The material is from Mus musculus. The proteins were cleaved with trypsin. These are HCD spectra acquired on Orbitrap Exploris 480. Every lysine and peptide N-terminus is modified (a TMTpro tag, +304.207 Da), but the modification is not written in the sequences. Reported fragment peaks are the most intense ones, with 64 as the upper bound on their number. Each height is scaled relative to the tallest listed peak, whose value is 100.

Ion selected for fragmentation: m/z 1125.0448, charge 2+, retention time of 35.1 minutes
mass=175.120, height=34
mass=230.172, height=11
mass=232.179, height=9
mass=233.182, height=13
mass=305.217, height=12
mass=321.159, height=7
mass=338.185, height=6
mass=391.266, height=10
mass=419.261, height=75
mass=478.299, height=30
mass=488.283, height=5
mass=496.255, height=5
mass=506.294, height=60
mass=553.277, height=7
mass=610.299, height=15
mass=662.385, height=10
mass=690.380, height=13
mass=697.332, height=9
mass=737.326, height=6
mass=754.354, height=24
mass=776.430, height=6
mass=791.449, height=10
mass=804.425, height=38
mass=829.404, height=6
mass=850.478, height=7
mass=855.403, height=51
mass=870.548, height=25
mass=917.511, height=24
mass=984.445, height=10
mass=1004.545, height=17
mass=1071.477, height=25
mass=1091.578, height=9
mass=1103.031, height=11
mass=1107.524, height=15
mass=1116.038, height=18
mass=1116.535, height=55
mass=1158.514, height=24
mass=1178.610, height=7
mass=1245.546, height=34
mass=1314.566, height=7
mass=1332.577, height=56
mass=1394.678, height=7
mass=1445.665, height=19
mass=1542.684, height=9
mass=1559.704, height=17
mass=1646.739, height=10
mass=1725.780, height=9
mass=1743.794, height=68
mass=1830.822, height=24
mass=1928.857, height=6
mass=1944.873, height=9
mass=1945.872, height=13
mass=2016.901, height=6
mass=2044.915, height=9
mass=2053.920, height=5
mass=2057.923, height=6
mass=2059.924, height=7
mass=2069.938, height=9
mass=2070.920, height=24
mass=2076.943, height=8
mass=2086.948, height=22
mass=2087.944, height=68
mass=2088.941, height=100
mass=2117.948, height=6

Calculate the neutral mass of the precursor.
2248.075 Da; that is (m/z − 1.00728) times 2.

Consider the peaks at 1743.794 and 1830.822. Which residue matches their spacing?
The residue matching the gap of 87.028 is serine (S), residue mass 87.032.

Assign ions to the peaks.
y1+ at 175.120, intact tag at 305.217, y2-NH3+ at 321.159, y2+ at 338.185, a1+ at 391.266, b1+ at 419.261, a2+ at 478.299, b2-H2O+ at 488.283, y4+ at 496.255, b2+ at 506.294, y5+ at 553.277, y6+ at 610.299, a4+ at 662.385, b4+ at 690.380, y7+ at 697.332, y8-NH3+ at 737.326, y8+ at 754.354, a5+ at 776.430, b5+ at 804.425, y9+ at 855.403, b6+ at 917.511, y10+ at 984.445, b7+ at 1004.545, y11+ at 1071.477, b8+ at 1091.578, precursor-H2O++ at 1116.038, precursor-NH3++ at 1116.535, y12+ at 1158.514, b9+ at 1178.610, y13+ at 1245.546, y14-H2O+ at 1314.566, y14+ at 1332.577, b11+ at 1394.678, y15+ at 1445.665, y16-NH3+ at 1542.684, y16+ at 1559.704, y17+ at 1646.739, y18-H2O+ at 1725.780, y18+ at 1743.794, y19+ at 1830.822, b19-NH3+ at 2057.923

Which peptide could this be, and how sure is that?
1. NSPSNLSSSSETGSGGGTYR, 99%

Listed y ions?
y1, y2, y4, y5, y6, y7, y8, y9, y10, y11, y12, y13, y14, y15, y16, y17, y18 and y19.

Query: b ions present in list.
b1, b2, b4, b5, b6, b7, b8, b9 and b11.

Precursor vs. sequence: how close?
The calculated m/z comes out at 1125.0337, for an error of +9.9 ppm.